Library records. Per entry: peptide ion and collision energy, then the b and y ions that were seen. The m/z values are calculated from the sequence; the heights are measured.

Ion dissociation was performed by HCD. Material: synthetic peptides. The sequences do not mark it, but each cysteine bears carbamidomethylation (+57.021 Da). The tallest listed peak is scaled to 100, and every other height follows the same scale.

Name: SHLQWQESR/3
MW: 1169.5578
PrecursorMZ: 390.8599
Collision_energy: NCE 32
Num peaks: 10
175.12 26 y1
225.10 75 b2
262.15 50 y2
326.66 4 b5 2+
338.18 50 b3
391.19 100 y3
466.24 34 b4
519.25 29 y4
652.32 4 b5
705.33 5 y5

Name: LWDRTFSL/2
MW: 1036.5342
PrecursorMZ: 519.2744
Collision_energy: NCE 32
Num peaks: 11
132.10 26 y1
219.13 23 y2
300.17 9 b2
369.69 2 y6 2+
571.30 6 b4
623.35 13 y5
672.35 6 b5
738.38 100 y6
819.41 18 b6
906.45 24 b7
924.46 77 y7

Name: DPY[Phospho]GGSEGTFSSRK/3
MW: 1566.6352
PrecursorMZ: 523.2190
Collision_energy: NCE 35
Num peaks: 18
147.11 12 y1
213.09 6 b2
312.68 16 y5 2+
363.20 5 y6 2+
390.25 23 y3
391.71 12 y7 2+
477.28 100 y4
513.14 6 b4
528.26 10 y10 2+
556.77 11 y11 2+
570.16 16 b5
624.35 85 y5
657.19 20 b6
678.29 5 y12 2+
725.39 15 y6
782.42 31 y7
786.23 6 b7
843.26 6 b8

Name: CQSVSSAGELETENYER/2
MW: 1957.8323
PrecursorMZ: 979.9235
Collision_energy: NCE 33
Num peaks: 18
175.12 19 y1
289.10 71 b2
304.16 6 y2
376.13 47 b3
467.22 5 y3
562.23 4 b5
581.27 15 y4
710.31 7 y5
811.36 31 y6
940.40 23 y7
1053.48 29 y8
1182.53 10 y9
1239.55 73 y10
1310.59 27 y11
1397.62 42 y12
1484.65 100 y13
1583.72 18 y14
1670.75 28 y15

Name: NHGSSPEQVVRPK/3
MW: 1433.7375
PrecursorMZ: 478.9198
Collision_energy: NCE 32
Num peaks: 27
147.11 3 y1
244.17 12 y2
250.17 4 y4 2+
252.11 37 b2
290.63 26 b6 2+
299.71 6 y5 2+
309.13 7 b3
355.15 21 b7 2+
363.73 4 y6 2+
396.16 9 b4
400.27 20 y3
419.18 4 b8 2+
476.78 16 y8 2+
483.19 100 b5
499.34 89 y4
520.30 4 y9 2+
580.25 2 b6
592.33 9 y11 2+
596.30 2 b11 2+
598.40 81 y5
660.85 1 y12 2+
709.29 33 b7
726.46 59 y6
837.35 17 b8
855.50 11 y7
936.42 1 b9
952.56 3 y8